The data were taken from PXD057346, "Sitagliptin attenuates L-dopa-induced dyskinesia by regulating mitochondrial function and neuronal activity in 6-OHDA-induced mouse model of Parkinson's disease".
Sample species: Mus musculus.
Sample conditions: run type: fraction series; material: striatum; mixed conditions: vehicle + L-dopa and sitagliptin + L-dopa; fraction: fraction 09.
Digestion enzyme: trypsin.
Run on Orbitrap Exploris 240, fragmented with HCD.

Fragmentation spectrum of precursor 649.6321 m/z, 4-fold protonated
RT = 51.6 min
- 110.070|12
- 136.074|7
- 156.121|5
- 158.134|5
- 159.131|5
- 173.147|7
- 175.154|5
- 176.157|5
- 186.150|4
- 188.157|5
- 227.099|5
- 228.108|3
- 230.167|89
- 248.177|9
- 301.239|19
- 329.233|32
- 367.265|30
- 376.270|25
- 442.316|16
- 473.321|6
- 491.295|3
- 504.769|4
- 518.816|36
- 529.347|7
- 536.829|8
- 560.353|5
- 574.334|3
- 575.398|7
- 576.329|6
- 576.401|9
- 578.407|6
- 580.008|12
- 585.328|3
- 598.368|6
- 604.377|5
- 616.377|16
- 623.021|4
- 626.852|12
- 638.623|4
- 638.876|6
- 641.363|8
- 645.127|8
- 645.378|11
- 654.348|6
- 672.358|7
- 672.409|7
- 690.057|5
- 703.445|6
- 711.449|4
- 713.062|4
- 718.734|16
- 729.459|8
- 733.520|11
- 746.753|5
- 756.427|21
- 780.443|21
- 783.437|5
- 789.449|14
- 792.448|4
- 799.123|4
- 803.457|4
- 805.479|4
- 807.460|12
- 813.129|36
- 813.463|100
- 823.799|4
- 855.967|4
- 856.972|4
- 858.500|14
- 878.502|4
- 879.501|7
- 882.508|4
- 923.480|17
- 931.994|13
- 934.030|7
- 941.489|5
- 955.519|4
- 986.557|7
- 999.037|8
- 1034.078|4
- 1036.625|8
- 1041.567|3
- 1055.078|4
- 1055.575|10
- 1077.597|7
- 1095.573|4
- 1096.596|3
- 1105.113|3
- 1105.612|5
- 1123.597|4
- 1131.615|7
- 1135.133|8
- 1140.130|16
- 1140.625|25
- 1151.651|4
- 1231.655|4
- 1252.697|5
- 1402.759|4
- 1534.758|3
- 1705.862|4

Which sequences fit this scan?
[+229.1629]-VISSIEQK[+229.1629]TDTSDK[+229.1629]K[+229.1629]
Assignment confidence: very high, 99%
Runners-up: none close

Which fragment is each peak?
376.270: y1, 733.520: y2, 367.265: y2++, 1036.625: y5, 518.816: y5++, 1151.651: y6, 576.329: y6++, 1252.697: y7, 626.852: y7++, 805.479: y8++, 580.008: y9+++, 934.030: y10++, 623.021: y10+++, 1034.078: y12++, 1077.597: y13++, 718.734: y13+++, 756.427: y14+++, 329.233: b1, 442.316: b2, 529.347: b3, 616.377: b4, 729.459: b5, 858.500: b6, 986.557: b7, 672.409: b8++, 780.443: b10++, 931.994: b13++, 598.368: b4-H2O, 711.449: b5-H2O, 923.480: b13-NH3++, 301.239: a1, 645.127: parent-H2O++++, 645.378: parent-NH3++++, 574.334: K[+229.1629]TD internal, 230.167: cleaved tag

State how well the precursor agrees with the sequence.
Calculated m/z 649.6398 implies an error of -11.9 ppm.

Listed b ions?
b1, b2, b3, b4, b5, b6, b7, b8, b10 and b13.

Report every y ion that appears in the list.
y1, y2, y5, y6, y7, y8, y9, y10, y12, y13 and y14.